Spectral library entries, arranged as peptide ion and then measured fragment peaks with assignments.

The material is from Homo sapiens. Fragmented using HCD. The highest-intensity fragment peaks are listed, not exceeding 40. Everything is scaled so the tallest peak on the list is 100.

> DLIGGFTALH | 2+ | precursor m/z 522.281
<pre>
110.072; 9 H immonium
120.081; 12 F immonium
136.075; 3
156.077; 36 y1+
171.112; 6 int. IG
175.119; 3
177.102; 11 int. GF-CO
183.113; 6
201.123; 100 a2+
205.097; 5 int. GF
229.118; 63 b2+
251.149; 3 y2-H2O+
262.118; 4 int. GGF
269.161; 19 y2+
272.969; 12
299.063; 6
300.061; 7
301.059; 11
340.198; 8 y3+
342.201; 4 b3+
345.153; 3
408.222; 3 y8++
416.192; 12
434.203; 13
441.245; 9 y4+
465.955; 3
484.254; 3
514.250; 3
519.292; 6
529.277; 9
538.261; 9
547.288; 15
588.313; 5 y5+
637.330; 12
645.335; 17 y6+
684.346; 6 y7-H2O+
702.356; 79 y7+
784.396; 3
815.441; 23 y8+
841.418; 14
</pre>
Posterior probability: 0.99

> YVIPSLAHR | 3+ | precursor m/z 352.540
<pre>
110.072; 4 H immonium
119.050; 4
120.082; 33
129.103; 14
130.087; 6
136.077; 99 Y immonium
147.045; 3
147.114; 14
157.099; 5 int. PS-CO
157.135; 24
175.121; 22 y1+
185.093; 10 int. PS
185.166; 14
199.183; 17
211.146; 4 int. IP
217.138; 10
227.178; 4
232.063; 5
235.146; 55 a2+
263.142; 16 b2+
280.166; 6
288.205; 4
295.015; 58
295.179; 3
305.994; 50
307.976; 3
312.181; 11 y2+
334.914; 4
340.698; 100 y6++
380.215; 4
380.715; 4
383.219; 32 y3+
397.238; 4 y7++
403.217; 4
458.312; 16
496.302; 25 y4+
583.336; 67 y5+
646.335; 23
680.390; 47 y6+
759.416; 9
</pre>
Posterior probability: 0.99